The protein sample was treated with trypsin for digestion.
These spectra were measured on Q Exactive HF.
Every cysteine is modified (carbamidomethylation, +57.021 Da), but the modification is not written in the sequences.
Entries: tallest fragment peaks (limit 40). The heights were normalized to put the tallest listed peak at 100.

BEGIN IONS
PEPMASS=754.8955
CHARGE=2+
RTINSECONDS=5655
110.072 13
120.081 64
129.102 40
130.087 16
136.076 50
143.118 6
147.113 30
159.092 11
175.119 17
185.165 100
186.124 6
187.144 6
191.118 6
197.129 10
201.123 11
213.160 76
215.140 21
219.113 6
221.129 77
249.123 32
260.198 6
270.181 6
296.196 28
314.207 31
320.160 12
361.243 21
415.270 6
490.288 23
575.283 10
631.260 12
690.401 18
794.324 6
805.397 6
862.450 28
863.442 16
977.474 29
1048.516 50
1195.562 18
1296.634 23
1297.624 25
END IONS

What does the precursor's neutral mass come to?
The value is 1507.776 Da, the product of (m/z − 1.00728) and 2.

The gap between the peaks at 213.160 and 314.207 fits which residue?
The residue mass of threonine (T) is 101.048, which matches the gap of 101.047.

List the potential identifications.
VLTFADGDTVETLK
How sure: 0.99

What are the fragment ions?
imm. F at 120.081 | y1-H2O at 129.102 | y1-NH3 at 130.087 | y1 at 147.113 | a2 at 185.165 | internal-LT-CO at 187.144 | internal-FA-CO at 191.118 | internal-LT-H2O at 197.129 | internal-TV at 201.123 | b2 at 213.160 | internal-LT at 215.140 | internal-FA at 219.113 | internal-TF-CO at 221.129 | internal-TF at 249.123 | y2 at 260.198 | b3-H2O at 296.196 | b3 at 314.207 | internal-TFA at 320.160 | y3 at 361.243 | y4 at 490.288 | y6 at 690.401 | y8 at 862.450 | y9 at 977.474 | y10 at 1048.516 | y12 at 1296.634

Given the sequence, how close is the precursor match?
The m/z calculates to 754.8958, so the error is -0.4 ppm.

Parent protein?
MLP-like protein 28-like (msg, Q9SMF5), residues 58 to 71.

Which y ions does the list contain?
y1, y2, y3, y4, y6, y8, y9, y10 and y12.

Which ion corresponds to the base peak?
m/z 185.165, ion a2, the first 2 residues (VL), charge 1+, minus CO.